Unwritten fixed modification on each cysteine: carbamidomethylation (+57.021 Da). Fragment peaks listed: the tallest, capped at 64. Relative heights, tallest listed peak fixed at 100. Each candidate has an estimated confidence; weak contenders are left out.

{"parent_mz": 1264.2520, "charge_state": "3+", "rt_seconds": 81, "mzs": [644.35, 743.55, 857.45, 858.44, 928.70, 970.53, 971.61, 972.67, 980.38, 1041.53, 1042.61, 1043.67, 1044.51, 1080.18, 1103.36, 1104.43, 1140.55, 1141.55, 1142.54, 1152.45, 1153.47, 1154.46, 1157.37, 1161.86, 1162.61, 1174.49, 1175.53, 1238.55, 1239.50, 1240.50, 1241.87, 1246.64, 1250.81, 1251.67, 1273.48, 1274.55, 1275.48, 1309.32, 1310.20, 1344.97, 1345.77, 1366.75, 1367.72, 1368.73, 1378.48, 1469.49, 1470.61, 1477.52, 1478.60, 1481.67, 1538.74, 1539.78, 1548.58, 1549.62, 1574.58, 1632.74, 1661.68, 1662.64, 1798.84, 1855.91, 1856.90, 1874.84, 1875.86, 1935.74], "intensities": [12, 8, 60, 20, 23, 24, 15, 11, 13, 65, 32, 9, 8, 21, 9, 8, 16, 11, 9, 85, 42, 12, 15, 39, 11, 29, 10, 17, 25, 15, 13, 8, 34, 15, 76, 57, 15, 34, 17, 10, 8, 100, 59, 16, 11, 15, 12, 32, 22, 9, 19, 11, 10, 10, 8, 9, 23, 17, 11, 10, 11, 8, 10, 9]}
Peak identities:
* 644.35 = y6
* 743.55 = y7
* 857.45 = y8
* 970.53 = y9
* 1041.53 = y10
* 1140.55 = y11
* 1366.75 = y13
* 1481.67 = y14
* 1538.74 = y15
* 1798.84 = y17
* 1855.91 = y18
* 928.70 = y18^2
* 1080.18 = y21^2
* 1161.86 = y22^2
* 1309.32 = y25^2
* 1344.97 = y26^2
* 1103.36 = b9
* 1174.49 = b10
* 1273.48 = b11
* 1469.49 = b13
* 1632.74 = b14
* 1935.74 = b17
* 1250.81 = y24-H2O^2
* 1157.37 = b10-NH3
* 858.44 = y8 13C
* 971.61 = y9 13C
* 1042.61 = y10 13C
* 1141.55 = y11 13C
* 1175.53 = b10 13C
* 1274.55 = b11 13C
* 1367.72 = y13 13C
* 1470.61 = b13 13C
* 1539.78 = y15 13C
* 1856.90 = y18 13C
Peptide call: DNPQFEENEAVPVYDTSGPYGDPEVAINVQQGLAK
Probability: 99%
Mass error: -8.0 ppm | Intensity explained: 64% | Cleavages seen: 16 of 34 | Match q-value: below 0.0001

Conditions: Peptides were produced with trypsin as the protease. The mass spectrometer was LTQ Orbitrap Velos. Fragment masses are of low resolution, good to about 0.5 m/z.